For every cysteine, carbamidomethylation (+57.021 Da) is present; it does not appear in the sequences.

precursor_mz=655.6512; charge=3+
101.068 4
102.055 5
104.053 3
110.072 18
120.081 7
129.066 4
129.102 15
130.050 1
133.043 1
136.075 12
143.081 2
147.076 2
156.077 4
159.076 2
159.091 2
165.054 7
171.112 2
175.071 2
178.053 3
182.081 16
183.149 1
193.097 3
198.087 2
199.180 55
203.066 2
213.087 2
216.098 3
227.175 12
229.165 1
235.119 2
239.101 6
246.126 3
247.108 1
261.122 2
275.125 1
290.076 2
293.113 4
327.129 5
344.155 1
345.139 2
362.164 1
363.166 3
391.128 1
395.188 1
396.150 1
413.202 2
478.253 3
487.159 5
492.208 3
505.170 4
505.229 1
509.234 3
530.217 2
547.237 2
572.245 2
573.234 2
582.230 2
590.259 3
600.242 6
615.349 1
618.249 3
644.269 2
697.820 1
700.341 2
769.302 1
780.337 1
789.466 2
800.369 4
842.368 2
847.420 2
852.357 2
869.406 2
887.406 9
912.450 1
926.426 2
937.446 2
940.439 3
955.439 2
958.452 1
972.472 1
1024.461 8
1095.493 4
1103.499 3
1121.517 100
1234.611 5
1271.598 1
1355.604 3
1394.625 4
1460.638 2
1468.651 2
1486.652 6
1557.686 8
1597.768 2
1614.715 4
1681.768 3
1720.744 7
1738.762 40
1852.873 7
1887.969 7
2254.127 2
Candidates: {"IIGGTECIPHSRPYMAY": 0.99}
Modifications: only the fixed ones
Explained intensity: 61%
Protein match: Chymase (Cma1, P21844)
Peak annotations:
  102.055 immonium E
  104.053 immonium M
  110.072 immonium H
  133.043 immonium C(cam)
  136.075 immonium Y
  159.076 internal GT
  171.112 internal IG
  182.081 y1
  198.087 internal GGT-H2O
  199.180 a2
  216.098 internal GGT
  227.175 b2
  235.119 internal PH
  261.122 internal PY
  345.139 internal GGTE
  391.128 internal TEC
  478.253 internal PHSR
  644.269 y5
  697.820 y11^2
  800.369 y6
  869.406 y7-H2O
  887.406 y7
  926.426 y16^2
  1024.461 y8
  1103.499 y9-H2O
  1121.517 y9
  1234.611 y10
  1394.625 y11
  1720.744 y15-H2O
  1738.762 y15

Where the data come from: Species of origin: Mus musculus. Note that the peptides were measured with no protease digestion. The instrument used was Q Exactive.